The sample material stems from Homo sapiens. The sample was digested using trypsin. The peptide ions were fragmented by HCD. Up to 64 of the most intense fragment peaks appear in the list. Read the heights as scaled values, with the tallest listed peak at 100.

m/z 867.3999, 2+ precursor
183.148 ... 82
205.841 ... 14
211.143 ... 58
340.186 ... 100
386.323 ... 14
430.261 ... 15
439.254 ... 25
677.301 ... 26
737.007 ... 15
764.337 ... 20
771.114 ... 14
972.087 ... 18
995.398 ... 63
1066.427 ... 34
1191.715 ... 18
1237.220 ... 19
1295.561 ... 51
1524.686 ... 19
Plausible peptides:
1. PIEVTQAC(cam)ASPGTSC(cam)R, 90%
PTMs: carbamidomethylation on C8 and carbamidomethylation on C15
Formula: C69H116N22O26S2
Theoretical neutral mass: 1732.7873 Da
From protein: Kallikrein-14 (KLK14, Q9P0G3)
Residues: 145-160
Precursor neutral mass: 1732.785 Da
Order taken from the database: P1-I2, T5-Q6, C8-A9, P11-R16
Ions assigned: [(183.148, "a2"), (211.143, "b2"), (340.186, "b3"), (439.254, "b4"), (677.301, "y6"), (764.337, "y7"), (995.398, "y9"), (1066.427, "y10"), (1295.561, "y12")]